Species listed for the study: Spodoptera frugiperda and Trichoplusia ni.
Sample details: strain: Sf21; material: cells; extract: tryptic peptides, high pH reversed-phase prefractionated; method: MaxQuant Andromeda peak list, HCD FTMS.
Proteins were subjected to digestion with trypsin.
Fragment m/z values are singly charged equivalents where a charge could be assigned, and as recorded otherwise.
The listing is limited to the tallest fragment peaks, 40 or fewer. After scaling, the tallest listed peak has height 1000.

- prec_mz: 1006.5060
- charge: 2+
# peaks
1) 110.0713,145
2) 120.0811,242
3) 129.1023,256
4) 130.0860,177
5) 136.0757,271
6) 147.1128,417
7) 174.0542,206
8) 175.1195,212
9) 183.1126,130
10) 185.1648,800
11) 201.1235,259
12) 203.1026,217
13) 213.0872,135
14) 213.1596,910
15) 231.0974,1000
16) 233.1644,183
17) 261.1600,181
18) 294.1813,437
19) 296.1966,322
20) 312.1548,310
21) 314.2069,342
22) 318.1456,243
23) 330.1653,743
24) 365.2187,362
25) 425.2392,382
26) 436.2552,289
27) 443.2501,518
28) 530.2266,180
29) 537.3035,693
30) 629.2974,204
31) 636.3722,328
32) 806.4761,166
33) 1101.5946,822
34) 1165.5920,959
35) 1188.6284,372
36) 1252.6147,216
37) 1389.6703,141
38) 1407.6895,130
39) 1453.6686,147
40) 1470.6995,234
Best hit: LVTEVW[Dioxidation]SPDM[Oxidation]GLVTAAFK
Est. probability: 0.90
Other contenders: -
Chemical formula: C91H142N20O29S | Error: +0.1 ppm | Bonds covered: 13 of 17 | Order not fixed by the main ion series: L1-V2, P8-M10, G11-L12
Annotated peaks:
120.08 Imm-F
129.10 y1-H2O+
130.09 y1-NH3+
147.11 y1+
183.11 int(VT-H2O)
185.16 a2+
201.12 int(VT)
203.10 int(TE-CO)
213.09 int(PD)
213.16 b2+
231.10 int(TE)
294.18 y2+
296.20 b3-H2O+
312.15 int(VTE-H2O)
314.21 b3+
318.15 int(VW[Dioxidation])
330.17 int(VTE)
365.22 y3+
425.24 b4-H2O+
436.26 y4+
443.25 b4+
530.23 int(PDM[Oxidation]GL)
537.30 y5+
629.30 int(PDM[Oxidation]GLV)
636.37 y6+
806.48 y8+
1101.59 y11-CH4SO+
1165.59 y11+
1188.63 y12-CH4SO+
1252.61 y12+
1453.67 y13-NH3+
1470.70 y13+